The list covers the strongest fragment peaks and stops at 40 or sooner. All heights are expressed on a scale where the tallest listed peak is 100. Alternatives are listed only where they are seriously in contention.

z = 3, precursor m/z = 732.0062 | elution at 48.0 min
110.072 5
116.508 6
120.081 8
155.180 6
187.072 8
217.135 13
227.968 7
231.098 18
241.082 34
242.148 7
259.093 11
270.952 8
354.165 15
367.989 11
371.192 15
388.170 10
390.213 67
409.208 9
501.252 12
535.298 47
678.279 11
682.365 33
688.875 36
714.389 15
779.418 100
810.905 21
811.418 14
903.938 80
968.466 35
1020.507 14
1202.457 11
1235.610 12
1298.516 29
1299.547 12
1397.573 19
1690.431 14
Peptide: EEEGEEDLRDGGVPFFVNR
Reliability: 0.90
Competing matches: none
PTMs: none; Elemental formula: C94H140N26O35; Explained intensity: 71%; Source protein: Tubulinyl-Tyr carboxypeptidase 1 (VASH1, Q7L8A9); Residues: 46-64; Species: Homo sapiens; Observed mass: 2192.997 Da; Residues whose order the peaks leave open: G4-E5, E6-D7, L8-V13, F16-R19
Ions assigned: {"535.298": "y4", "682.365": "y5", "779.418": "y6", "390.213": "y6++", "688.875": "y12++", "810.905": "y14++", "903.938": "y16++", "968.466": "y17++", "259.093": "b2", "241.082": "b2-H2O", "1298.516": "b12-H2O", "1397.573": "b13-H2O", "231.098": "a2", "187.072": "int EG", "120.081": "Imm-F"}

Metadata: Taxonomy: Homo sapiens. Fragmentation: HCD.